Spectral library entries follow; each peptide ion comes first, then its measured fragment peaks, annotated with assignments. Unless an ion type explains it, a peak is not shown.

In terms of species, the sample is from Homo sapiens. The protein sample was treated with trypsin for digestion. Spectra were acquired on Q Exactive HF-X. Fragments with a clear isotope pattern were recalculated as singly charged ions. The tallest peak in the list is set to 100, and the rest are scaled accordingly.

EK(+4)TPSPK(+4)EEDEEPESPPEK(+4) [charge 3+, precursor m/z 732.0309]
	227.103, 5 <int. EP>
	230.180, 6 <int. PK(+4)>
	244.159, 38 <b2-H2O>
	245.078, 2 <int. ED>
	262.170, 19 <b2>
	324.154, 3 <int. PPE>
	345.207, 10 <b3-H2O>
	363.218, 21 <b3>
	377.235, 4 <y3>
	474.286, 36 <y4>
	529.294, 4 <b5-H2O>
	561.319, 20 <y5>
	566.292, 4 <b10-H2O++>
	672.342, 3 <y6-H2O>
	690.354, 4 <y6>
	787.413, 100 <y7>
	957.964, 7 <b17++>
	958.454, 5 <y17-NH3++>
	1045.485, 12 <y9>
	1160.529, 4 <y10>
	1278.634, 2 <b11>
	1289.569, 7 <y11>
	1389.663, 9 <b12-H2O>
	1407.668, 4 <b12>
	1418.605, 9 <y12>
	1647.784, 44 <y14>
	1734.823, 10 <y15>
	1813.853, 12 <y16-H2O>
	1831.869, 76 <y16>
	1932.918, 59 <y17>
Confidence in the match: firm, 99%